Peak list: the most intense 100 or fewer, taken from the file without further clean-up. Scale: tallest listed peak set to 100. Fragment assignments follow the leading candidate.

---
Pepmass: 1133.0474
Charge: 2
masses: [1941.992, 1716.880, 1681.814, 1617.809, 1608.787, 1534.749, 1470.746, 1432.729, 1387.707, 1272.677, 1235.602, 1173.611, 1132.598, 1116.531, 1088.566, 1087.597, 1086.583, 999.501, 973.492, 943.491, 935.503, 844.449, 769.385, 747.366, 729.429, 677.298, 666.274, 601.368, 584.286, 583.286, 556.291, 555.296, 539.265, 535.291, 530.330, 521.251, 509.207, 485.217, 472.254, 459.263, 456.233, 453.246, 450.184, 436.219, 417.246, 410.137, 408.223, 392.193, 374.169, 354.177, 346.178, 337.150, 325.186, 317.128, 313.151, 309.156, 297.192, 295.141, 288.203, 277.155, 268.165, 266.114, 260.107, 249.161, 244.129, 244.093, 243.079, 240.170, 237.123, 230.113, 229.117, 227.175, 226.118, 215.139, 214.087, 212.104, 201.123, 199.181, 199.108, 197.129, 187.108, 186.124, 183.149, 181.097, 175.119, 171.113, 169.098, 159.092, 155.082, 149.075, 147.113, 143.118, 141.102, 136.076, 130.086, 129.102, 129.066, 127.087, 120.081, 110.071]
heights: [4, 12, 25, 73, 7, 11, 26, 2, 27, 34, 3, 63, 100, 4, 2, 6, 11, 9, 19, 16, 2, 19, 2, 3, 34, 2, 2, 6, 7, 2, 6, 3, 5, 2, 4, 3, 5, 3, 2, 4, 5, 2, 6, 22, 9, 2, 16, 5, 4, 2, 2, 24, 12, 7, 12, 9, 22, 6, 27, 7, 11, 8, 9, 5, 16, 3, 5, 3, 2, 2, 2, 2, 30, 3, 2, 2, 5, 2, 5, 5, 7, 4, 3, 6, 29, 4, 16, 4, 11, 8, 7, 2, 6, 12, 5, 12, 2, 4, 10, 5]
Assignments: {"120.081": "F immonium", "175.119": "y1", "226.118": "int. GPA", "243.079": "b2-NH3", "260.107": "b2", "268.165": "int. PAV", "288.203": "y2", "317.128": "b3", "325.186": "int. GPAV", "354.177": "int. QGPA", "410.137": "int. FM(+15.99)D", "417.246": "y3", "485.217": "b5", "509.207": "int. VFM(+15.99)D", "530.330": "y4", "556.291": "a6", "584.286": "b6", "601.368": "y5", "677.298": "int. PAVFM(+15.99)D", "729.429": "y6", "844.449": "y7", "973.492": "y8", "1086.583": "y9", "1173.611": "y10", "1272.677": "y11", "1387.707": "y12", "1470.746": "y13-CH4SO", "1534.749": "y13", "1617.809": "y14-CH4SO", "1681.814": "y14", "1716.880": "y15-CH4SO", "1941.992": "y18-CH4SO"}
Suggested sequence: MQGPAVFM(+15.99)DVSLEDQALELR, 0.99
PTMs: oxidation on M8 | Formula: C97H157N25O33S2 | Monoisotopic mass: 2264.0817 Da | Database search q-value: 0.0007 | Protein match: Eukaryotic translation initiation factor 3 subunit M (LOC118263919, A0A2H1VD71) | Position in protein: 1-20 | Species: Spodoptera frugiperda | Observed mass: 2264.080 Da | Residues the ladder does not order: M1-Q2, P4-A5

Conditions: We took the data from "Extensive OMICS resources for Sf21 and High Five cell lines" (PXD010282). The study's record names Spodoptera frugiperda and Trichoplusia ni. Recorded for this sample: strain: Sf21; material: cells; extract: tryptic peptides, high pH reversed-phase prefractionated; method: MaxQuant Andromeda peak list, HCD FTMS. Digestion of the proteins employed trypsin. Fragment peaks have been charge-reduced to 1+ wherever their charge could be determined.